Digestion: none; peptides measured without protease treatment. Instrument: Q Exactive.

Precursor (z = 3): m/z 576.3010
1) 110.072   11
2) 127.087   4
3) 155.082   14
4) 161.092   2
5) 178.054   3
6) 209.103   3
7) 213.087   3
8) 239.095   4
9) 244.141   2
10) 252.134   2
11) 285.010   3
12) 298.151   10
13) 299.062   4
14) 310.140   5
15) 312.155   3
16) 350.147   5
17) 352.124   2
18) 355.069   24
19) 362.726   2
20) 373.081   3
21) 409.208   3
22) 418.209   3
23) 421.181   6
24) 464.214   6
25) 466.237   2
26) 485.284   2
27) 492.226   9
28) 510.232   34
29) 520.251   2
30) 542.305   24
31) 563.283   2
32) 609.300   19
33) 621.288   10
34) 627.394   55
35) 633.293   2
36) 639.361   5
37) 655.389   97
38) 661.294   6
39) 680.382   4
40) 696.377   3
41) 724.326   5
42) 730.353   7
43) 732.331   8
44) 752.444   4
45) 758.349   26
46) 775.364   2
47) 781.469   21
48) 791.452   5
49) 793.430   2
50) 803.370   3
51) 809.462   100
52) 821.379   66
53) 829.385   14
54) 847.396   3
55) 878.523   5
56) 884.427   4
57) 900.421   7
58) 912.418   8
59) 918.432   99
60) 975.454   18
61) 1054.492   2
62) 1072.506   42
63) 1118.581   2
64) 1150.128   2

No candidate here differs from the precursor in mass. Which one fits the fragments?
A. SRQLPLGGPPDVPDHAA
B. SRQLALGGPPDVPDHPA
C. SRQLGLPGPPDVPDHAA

Chosen: C (SRQLGLPGPPDVPDHAA). Matching the b and y ions to the spectrum gives 13 for A, 3 for B and 15 for C.

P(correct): 99%
Fragment annotation:
H immonium: 110.072
internal PG-28: 127.087
internal PG: 155.082
y2: 161.092
internal HA: 209.103
internal PD: 213.087
b2: 244.141
internal PGP: 252.134
y3: 298.151
internal PPD: 310.140
internal PDV: 312.155
internal PDH: 350.147
internal PPDV: 409.208
internal PDHA: 421.181
internal PGPPD: 464.214
b4: 485.284
y5: 510.232
b5: 542.305
internal PGPPDV: 563.283
y6: 609.300
internal PPDVPD: 621.288
a6: 627.394
b6: 655.389
internal PDVPDH: 661.294
y7: 724.326
b7: 752.444
a8: 781.469
b8-18: 791.452
y8-18: 803.370
b8: 809.462
y8: 821.379
y9-18: 900.421
y9: 918.432
y10: 975.454
y11-18: 1054.492
y11: 1072.506